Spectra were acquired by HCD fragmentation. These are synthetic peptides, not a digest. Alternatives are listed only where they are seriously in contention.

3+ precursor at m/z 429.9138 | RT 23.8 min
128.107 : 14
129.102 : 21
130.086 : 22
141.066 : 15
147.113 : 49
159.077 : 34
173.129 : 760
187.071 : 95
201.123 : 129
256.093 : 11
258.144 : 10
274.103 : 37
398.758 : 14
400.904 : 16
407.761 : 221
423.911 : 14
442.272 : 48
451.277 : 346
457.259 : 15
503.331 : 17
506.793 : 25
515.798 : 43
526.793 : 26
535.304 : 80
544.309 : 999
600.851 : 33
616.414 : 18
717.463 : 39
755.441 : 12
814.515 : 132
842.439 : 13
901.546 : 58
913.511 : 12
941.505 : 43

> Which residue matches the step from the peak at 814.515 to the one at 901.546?
The observed gap, 87.031, agrees with the residue mass of serine (S), 87.032.

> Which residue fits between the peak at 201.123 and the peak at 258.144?
It works out to 57.021, which fits glycine (G) (residue mass 57.021).

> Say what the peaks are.
147.113 = y1 | 503.331 = y4 | 616.414 = y5 | 717.463 = y6 | 814.515 = y7 | 407.761 = y7²⁺ | 901.546 = y8 | 451.277 = y8²⁺ | 515.798 = y9²⁺ | 544.309 = y10²⁺ | 600.851 = y11²⁺ | 400.904 = y11³⁺ | 201.123 = b2 | 258.144 = b3 | 941.505 = b9 | 129.102 = y1-H2O | 130.086 = y1-NH3 | 398.758 = y7-H2O²⁺ | 442.272 = y8-H2O²⁺ | 506.793 = y9-H2O²⁺ | 535.304 = y10-H2O²⁺ | 173.129 = a2 | 913.511 = a9 | 423.911 = p-H2O³⁺ | 159.077 = int(GE-CO) | 187.071 = int(GE) | 256.093 = int(GES-H2O) | 274.103 = int(GES)

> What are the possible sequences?
1. SLGESPTLRTVK (confidence 0.99)